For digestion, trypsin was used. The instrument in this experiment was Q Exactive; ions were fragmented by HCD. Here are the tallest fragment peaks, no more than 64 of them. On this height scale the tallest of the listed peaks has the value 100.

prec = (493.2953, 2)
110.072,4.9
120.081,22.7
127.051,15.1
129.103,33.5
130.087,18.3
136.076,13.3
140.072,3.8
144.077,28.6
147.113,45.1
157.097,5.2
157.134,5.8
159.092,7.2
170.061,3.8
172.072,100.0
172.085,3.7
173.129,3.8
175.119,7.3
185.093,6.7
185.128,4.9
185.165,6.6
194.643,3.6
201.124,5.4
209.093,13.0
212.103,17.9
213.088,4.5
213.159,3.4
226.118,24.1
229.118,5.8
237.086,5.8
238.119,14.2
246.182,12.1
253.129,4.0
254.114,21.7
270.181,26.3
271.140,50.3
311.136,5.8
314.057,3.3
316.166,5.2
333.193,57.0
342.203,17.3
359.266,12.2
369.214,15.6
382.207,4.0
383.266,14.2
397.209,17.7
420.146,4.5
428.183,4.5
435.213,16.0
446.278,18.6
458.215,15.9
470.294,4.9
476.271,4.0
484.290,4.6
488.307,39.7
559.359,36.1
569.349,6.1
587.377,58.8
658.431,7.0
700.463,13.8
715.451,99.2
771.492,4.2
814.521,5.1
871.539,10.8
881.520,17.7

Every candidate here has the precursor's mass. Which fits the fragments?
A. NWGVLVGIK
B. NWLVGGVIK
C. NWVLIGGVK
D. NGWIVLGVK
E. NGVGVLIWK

Choice E (NGVGVLIWK).

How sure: almost certain, 99%
Fragment annotation: 129.103 = y1-H2O | 130.087 = y1-NH3 | 144.077 = a2 | 147.113 = y1 | 157.097 = internal GV | 159.092 = immonium W | 172.072 = b2 | 185.165 = internal VL-CO | 213.159 = internal VL | 253.129 = b3-H2O | 254.114 = b3-NH3 | 270.181 = internal GVL | 271.140 = b3 | 311.136 = b4-NH3 | 316.166 = y2-NH3 | 333.193 = y2 | 383.266 = internal GVLI | 446.278 = y3 | 484.290 = parent-H2O 2+ | 559.359 = y4 | 658.431 = y5 | 715.451 = y6 | 814.521 = y7 | 871.539 = y8